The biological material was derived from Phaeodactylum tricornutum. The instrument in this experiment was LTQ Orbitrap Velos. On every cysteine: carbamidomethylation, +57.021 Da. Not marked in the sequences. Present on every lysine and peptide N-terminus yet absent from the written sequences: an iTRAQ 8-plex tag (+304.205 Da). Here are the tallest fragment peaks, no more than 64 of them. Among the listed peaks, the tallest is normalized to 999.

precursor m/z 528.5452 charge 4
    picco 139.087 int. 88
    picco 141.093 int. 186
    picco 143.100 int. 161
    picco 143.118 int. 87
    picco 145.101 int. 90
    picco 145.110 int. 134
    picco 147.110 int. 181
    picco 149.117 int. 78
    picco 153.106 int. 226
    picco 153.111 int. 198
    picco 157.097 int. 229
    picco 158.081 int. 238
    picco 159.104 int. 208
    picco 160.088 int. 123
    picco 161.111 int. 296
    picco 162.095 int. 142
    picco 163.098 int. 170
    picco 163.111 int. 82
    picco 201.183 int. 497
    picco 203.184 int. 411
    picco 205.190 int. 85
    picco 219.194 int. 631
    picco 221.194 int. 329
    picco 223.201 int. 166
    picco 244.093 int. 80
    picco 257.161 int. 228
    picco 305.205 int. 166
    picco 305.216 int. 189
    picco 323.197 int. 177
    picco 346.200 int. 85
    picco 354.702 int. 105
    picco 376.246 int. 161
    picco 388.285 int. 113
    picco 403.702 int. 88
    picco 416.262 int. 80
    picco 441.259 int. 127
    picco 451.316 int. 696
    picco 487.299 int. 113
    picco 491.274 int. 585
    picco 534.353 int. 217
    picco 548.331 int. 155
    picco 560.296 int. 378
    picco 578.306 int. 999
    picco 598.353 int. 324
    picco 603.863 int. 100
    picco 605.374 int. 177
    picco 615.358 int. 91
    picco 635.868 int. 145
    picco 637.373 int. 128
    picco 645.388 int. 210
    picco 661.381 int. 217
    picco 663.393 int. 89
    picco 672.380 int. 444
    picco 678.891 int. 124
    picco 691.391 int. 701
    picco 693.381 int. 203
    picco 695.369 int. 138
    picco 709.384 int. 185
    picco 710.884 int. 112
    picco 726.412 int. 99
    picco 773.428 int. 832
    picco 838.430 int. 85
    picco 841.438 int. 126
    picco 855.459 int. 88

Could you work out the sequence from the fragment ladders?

From precursor m/z 528.5452 and charge 4+, the neutral mass comes to 2110.152 Da.

y ladder (C-terminus first), start = water + proton (19.018):
y1 451.316: +432.298 = K(+304.21)
y2 598.353: +147.037 = M(+15.99)
y3 726.412: +128.059 = Q
y4 841.438: +115.026 = D
End of the y ladder to MH+: 1269.72 = an open gap

b series, N-terminal end first, starting from the mass of a proton (1.007):
b1 376.246: +375.239 = A with the terminal +304.21
b2 491.274: +115.028 = D
b3 578.306: +87.032 = S
b4 691.391: +113.085 = L/I
b5 838.430: +147.039 = M(+15.99)

Between the cleavages of b 838.430 and y 841.438, by the precursor mass: 432.30 = K(+304.21)

The matched peptide is ADSLM[Oxidation]KDQM[Oxidation]K, calculated mass 2110.153 Da. The steps do not tell L from I, so the letters chosen there are not shown by the ladders.

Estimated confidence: almost certain
Peak identities: 451.316: y1; 598.353: y2; 726.412: y3; 841.438: y4; 637.373: y5^2; 710.884: y6^2; 376.246: b1; 491.274: b2; 578.306: b3; 691.391: b4; 838.430: b5; 635.868: b6^2; 693.381: b7^2; 534.353: y2-64; 709.384: y3-17; 605.374: y5-64^2; 678.891: y6-64^2; 560.296: b3-18; 663.393: a4; 695.369: int. M[Oxidation]KD; 305.216: cleaved tag